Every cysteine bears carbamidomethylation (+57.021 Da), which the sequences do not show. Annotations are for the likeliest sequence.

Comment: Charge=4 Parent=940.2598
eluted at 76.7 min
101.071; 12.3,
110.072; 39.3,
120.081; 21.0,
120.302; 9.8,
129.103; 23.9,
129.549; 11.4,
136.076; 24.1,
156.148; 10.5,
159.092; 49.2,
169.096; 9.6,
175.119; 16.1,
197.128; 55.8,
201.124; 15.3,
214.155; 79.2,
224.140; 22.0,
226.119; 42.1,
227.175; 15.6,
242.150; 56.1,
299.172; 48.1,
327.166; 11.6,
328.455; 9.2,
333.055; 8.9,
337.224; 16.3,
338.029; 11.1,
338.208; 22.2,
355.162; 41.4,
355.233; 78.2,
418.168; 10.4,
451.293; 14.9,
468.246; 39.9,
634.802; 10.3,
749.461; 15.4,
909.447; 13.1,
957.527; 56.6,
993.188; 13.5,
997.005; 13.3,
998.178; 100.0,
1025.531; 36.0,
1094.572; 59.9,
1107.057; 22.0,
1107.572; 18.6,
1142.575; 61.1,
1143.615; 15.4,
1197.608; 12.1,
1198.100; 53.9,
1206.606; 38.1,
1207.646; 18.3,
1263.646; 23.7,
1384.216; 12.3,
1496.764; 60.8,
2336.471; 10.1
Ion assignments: 175.119 y1 | 957.527 y8 | 1094.572 y9 | 1207.646 y10 | 997.005 y16²⁺ | 1025.531 y17²⁺ | 1107.057 y18²⁺ | 1142.575 y19²⁺ | 1206.606 y20²⁺ | 1384.216 y23²⁺ | 1496.764 y25²⁺ | 998.178 y25³⁺ | 242.150 b2 | 355.233 b3 | 1197.608 y20-H2O²⁺ | 1198.100 y20-NH3²⁺ | 224.140 b2-H2O | 337.224 b3-H2O | 338.208 b3-NH3 | 451.293 b4-NH3 | 749.461 b7-NH3 | 101.071 a1 | 214.155 a2 | 201.124 internal-SL | 226.119 internal-PQ | 227.175 internal-LL | 299.172 internal-LAN | 355.162 internal-PQE | 468.246 internal-LPQE | 110.072 imm H | 120.081 imm F | 136.076 imm Y
What it could be:
  QLLLANLPQELLQAYGKDYIEHLHGQFLHSLR (confidence 90%)
Modifications: none
Calculated mass: 3757.0104 Da
Matched intensity: 78%
Cleavages seen: 13 of 31

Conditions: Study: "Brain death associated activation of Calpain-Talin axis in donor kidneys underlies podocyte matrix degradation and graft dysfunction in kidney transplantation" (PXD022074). Biological source: Homo sapiens. The sample: run type: fraction series; material: kidney cortex biopsy, pooled; fraction: gel slice 15. The proteins had been digested by trypsin. Spectrometer: Q Exactive HF.